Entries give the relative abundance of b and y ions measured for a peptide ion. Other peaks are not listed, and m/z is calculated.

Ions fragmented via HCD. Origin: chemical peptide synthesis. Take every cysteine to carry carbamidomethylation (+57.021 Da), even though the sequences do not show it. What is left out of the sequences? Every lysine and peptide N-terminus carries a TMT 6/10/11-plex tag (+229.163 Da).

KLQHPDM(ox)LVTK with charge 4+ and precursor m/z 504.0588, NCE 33
239.165	20	y2²⁺
288.700	10	y3²⁺
322.548	20	b4³⁺
376.276	200	y1
393.241	500	b6³⁺
414.789	150	b3²⁺
442.253	769	b7³⁺
477.323	999	y2
479.948	270	b8³⁺
483.318	679	b4²⁺
512.971	30	b9³⁺
524.799	80	y7²⁺
576.392	290	y3
589.358	170	b6²⁺
662.876	200	b7²⁺
689.476	80	y4
719.418	100	b8²⁺
828.571	20	b3
836.511	20	y5
965.630	10	b4

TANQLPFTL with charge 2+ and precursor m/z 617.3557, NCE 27
132.102	10	y1
233.150	160	y2
380.218	20	y3
402.255	10	b2
477.271	340	y4
516.298	40	b3
590.355	20	y5
644.357	320	b4
757.441	999	b5
1001.562	110	b7

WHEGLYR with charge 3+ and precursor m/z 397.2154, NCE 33
175.119	370	y1
226.137	20	y3²⁺
254.648	280	y4²⁺
277.158	460	b2²⁺
338.182	290	y2
341.679	190	b3²⁺
370.190	240	b4²⁺
387.698	110	y6²⁺
416.250	250	b1
426.732	30	b5²⁺
451.266	130	y3
508.288	999	y4
553.308	380	b2
637.330	509	y5
682.351	10	b3
739.372	30	b4
774.389	40	y6